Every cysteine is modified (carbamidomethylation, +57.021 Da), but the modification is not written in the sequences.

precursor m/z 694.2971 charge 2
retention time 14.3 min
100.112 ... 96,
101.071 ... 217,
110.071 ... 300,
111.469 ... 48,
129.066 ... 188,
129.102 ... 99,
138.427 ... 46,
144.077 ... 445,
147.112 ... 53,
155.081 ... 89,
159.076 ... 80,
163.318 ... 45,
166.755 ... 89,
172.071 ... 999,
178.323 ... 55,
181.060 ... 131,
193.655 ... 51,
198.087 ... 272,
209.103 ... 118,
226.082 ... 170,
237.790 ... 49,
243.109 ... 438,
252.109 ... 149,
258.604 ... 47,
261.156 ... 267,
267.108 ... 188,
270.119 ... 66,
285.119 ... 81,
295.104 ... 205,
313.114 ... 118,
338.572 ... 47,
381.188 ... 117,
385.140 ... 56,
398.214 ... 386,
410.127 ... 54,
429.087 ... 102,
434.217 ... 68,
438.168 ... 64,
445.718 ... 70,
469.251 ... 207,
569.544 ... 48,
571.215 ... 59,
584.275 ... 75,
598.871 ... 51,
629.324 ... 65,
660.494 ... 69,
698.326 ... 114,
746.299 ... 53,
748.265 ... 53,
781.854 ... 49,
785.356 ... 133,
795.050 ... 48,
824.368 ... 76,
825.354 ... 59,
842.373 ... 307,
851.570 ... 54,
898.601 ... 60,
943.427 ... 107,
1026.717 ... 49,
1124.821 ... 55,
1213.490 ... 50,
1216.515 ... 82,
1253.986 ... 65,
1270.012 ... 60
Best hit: [Carbamyl]-QASDTGSNDAHNK - 99%
PTMs: carbamylation on the N-terminus | Molecular formula: C52H82N20O25 | Calculated monoisotopic mass: 1386.5760 Da | Precursor error: +2.6 ppm | Matched intensity: 62% | Source protein: Calpastatin (CAST, P20810) | Species: Homo sapiens | Neutral mass: 1386.580 Da | Stretches of unproven order: S3-D4
Marked peaks: 101.071 [immonium Q], 110.071 [immonium H], 129.102 [y1-H2O], 144.077 [a1], 147.112 [y1], 159.076 [int. AS], 172.071 [b1], 209.103 [int. AH], 226.082 [b2-NH3], 243.109 [b2], 252.109 [int. HN], 261.156 [y2], 313.114 [b3-NH3], 381.188 [y3-NH3], 398.214 [y3], 469.251 [y4], 584.275 [y5], 698.326 [y6], 785.356 [y7], 824.368 [y8-H2O], 825.354 [y8-NH3], 842.373 [y8], 943.427 [y9], 1216.515 [y12]

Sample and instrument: Organism of origin: Homo sapiens. The sample: clinical group: histologically normal; time: adult; material: CD4+ T cells; extract: basic reversed-phase peptide fractionation; method: basic reversed-phase fractionation, LTQ Orbitrap Velos; fraction: 19. Proteins were proteolysed with trypsin. The data were collected using HCD fragmentation.